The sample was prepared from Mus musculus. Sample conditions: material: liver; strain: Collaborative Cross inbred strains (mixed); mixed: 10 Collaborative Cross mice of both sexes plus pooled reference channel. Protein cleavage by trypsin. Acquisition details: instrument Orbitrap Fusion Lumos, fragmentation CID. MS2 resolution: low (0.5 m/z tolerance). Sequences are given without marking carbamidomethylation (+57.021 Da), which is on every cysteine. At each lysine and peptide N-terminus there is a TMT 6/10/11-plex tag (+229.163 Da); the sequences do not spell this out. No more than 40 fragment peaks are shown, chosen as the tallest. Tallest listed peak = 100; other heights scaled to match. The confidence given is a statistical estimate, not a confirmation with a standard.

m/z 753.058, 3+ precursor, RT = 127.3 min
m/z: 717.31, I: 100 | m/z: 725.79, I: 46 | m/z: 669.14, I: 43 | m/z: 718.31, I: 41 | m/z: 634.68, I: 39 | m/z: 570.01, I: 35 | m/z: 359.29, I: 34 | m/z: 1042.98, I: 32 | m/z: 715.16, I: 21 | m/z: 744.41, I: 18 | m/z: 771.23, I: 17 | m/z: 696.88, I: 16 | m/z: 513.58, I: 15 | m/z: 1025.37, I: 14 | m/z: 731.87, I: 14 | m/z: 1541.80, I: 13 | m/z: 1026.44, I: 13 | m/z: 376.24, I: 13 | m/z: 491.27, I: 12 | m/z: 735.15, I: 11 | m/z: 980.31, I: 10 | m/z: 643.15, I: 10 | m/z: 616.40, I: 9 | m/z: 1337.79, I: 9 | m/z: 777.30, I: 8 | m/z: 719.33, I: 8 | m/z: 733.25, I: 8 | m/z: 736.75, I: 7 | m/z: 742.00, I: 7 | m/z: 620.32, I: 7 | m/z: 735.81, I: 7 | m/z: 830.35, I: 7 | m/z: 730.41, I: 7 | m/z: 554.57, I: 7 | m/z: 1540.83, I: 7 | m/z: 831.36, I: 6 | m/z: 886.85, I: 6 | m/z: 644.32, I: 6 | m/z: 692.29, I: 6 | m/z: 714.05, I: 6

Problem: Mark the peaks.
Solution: 376.24 [y1 +K]; 491.27 [y2 +D]; 620.32 [y3 +E]; 717.31 [y4 +P]; 830.35 [y5 +L]; 692.29 [b3 +WLY]; 1025.37 [b6 +FDA]; 570.01 [b7^2 +L]; 634.68 [b8^2 +E]; 1540.83 [b10 +CL]; 771.23 [b10^2]; 643.15 [y9-H2O^2]; 359.29 [y4^2 or y1-NH3]; 718.31 [y4 M+1]

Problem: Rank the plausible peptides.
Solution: WLYFDALECLPEDK 0.99

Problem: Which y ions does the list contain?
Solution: y1, y2, y3, y4 and y5.